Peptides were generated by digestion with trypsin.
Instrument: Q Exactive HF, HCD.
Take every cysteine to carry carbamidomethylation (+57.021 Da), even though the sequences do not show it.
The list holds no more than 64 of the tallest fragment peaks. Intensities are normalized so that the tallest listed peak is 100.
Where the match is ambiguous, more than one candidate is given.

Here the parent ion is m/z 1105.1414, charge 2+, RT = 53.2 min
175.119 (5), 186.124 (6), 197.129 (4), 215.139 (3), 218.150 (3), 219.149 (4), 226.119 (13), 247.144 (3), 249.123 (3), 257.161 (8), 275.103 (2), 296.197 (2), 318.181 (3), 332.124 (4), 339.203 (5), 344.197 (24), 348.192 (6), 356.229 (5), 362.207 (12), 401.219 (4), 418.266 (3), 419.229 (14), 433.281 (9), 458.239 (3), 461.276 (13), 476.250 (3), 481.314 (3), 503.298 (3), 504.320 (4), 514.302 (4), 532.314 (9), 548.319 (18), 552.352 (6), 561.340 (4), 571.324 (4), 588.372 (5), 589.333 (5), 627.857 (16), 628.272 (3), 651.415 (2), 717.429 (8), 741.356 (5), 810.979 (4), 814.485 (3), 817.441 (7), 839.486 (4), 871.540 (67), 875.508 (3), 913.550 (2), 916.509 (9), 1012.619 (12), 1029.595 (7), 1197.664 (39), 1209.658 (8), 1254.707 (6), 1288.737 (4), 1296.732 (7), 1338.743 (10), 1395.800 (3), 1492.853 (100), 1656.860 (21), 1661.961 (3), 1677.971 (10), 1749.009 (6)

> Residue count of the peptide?
The peptide has 20 residues.

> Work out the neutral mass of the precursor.
It is 2208.268 Da, since (m/z − 1.00728) × 2 gives that value.

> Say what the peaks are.
y1 at 175.119, internal-GK at 186.124, b2-H2O at 197.129, b2 at 215.139, internal-FV-CO at 219.149, internal-FV at 247.144, internal-TF at 249.123, internal-AGK at 257.161, internal-PVV at 296.197, internal-FVA at 318.181, b3-H2O at 344.197, internal-TFV at 348.192, internal-VAGK at 356.229, b3 at 362.207, internal-TFVA at 419.229, a4 at 433.281, b4 at 461.276, a5 at 504.320, b5-H2O at 514.302, b5 at 532.314, y4 at 548.319, a6 at 561.340, b6-H2O at 571.324, b6 at 589.333, b7 at 717.429, y14++ at 810.979, b8 at 814.485, y15++ at 839.486, y7 at 871.540, b9 at 913.550, b10 at 1012.619, y10 at 1197.664, y11 at 1296.732, b13 at 1338.743, y12 at 1395.800, y13 at 1492.853, b16 at 1661.961, y15 at 1677.971, y16 at 1749.009

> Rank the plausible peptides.
ITFVAGKPVVPNDPIIPYIR, high

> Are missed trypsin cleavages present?
Missed cleavages: none.

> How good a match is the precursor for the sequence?
m/z calculated: 1105.1408. Resulting error: +0.5 ppm.

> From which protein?
Isocitrate dehydrogenase [NADP] (icd, P80046), residues 14 to 33.

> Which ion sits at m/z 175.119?
The peak at m/z 175.119 comes from y1, that is, the last residue (R), charge 1+.